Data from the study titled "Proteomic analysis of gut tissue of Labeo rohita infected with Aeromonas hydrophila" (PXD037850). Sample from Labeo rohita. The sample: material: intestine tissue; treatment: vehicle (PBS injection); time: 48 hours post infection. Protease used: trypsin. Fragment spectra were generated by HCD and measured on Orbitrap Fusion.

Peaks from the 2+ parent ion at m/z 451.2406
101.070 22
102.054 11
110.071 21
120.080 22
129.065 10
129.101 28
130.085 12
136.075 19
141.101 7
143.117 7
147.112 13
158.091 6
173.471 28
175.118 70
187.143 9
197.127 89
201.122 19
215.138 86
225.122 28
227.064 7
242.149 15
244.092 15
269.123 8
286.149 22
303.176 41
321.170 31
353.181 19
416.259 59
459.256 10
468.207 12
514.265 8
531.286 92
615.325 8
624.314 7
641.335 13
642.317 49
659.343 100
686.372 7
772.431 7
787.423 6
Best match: ELQDLQR
Est. probability: 99%
Not ruled out: -
Elemental formula: C37H64N12O14
Monoisotopic mass: 900.4665 Da
Error: +0.2 ppm
Matched intensity: 67%
Bonds covered: 6 of 6
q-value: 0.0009
Ion assignments:
imm. Q 101.070
a(1) 102.054
y(1)-NH3 158.091
y(1) 175.118
a(2) 215.138
b(2)-H2O 225.122
int(LQ) 242.149
int(QD) 244.092
y(2)-NH3 286.149
y(2) 303.176
y(5)-H2O++ 321.170
b(3)-H2O 353.181
y(3) 416.259
b(4)-H2O 468.207
y(4) 531.286
y(5)-H2O 641.335
y(5)-NH3 642.317
y(5) 659.343
y(6) 772.431